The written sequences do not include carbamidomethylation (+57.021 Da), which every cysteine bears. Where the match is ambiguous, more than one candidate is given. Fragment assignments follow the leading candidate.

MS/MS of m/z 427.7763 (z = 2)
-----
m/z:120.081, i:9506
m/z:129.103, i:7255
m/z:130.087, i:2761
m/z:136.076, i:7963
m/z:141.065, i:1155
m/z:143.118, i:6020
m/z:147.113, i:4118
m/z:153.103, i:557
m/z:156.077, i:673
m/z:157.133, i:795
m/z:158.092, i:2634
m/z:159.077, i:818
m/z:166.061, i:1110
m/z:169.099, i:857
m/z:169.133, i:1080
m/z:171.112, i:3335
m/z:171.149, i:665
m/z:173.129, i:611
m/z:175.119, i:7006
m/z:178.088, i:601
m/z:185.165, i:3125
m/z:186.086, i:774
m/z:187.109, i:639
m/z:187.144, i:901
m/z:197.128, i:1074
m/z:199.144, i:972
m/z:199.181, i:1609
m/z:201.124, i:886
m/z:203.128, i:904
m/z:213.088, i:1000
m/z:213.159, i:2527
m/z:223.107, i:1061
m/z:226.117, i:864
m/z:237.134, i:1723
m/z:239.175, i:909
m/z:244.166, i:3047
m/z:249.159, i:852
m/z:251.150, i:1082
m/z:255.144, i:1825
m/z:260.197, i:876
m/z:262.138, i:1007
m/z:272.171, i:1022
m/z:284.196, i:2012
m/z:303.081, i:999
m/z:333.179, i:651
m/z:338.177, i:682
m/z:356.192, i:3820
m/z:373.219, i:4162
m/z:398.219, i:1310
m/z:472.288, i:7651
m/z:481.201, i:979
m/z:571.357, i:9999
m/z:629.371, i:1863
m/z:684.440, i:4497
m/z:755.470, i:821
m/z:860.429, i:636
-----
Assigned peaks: 175.12 [y1+ +R] | 373.22 [y3+ +PT] | 472.29 [y4+ +V] | 571.36 [y5+ +V] | 684.44 [y6+ +I] | 171.11 [b2+ +GL] | 284.20 [b3+ +I] | 158.09 [y1-NH3+] | 356.19 [y3-NH3+] | 153.10 [b2-H2O+] | 143.12 [a2+] | 169.13 [int VP-CO] | 171.15 [int VV-CO] | 185.17 [int IV-CO] | 197.13 [int VP] | 199.14 [int VV] | 213.16 [int IV]
Likeliest peptide: GLIVVPTR (high)
PTMs: none | Formula: C39H71N11O10 | Monoisotopic mass: 853.5385 Da | Error: -0.6 ppm | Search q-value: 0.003 | Taxon: Aspergillus fumigatus | Precursor neutral mass: 853.538 Da

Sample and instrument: The sample material stems from Aspergillus fumigatus CEA10. Recorded for this sample: strain: CEA10; extract: SDS buffer extract. Protein cleavage by trypsin. Spectra from Q Exactive HF.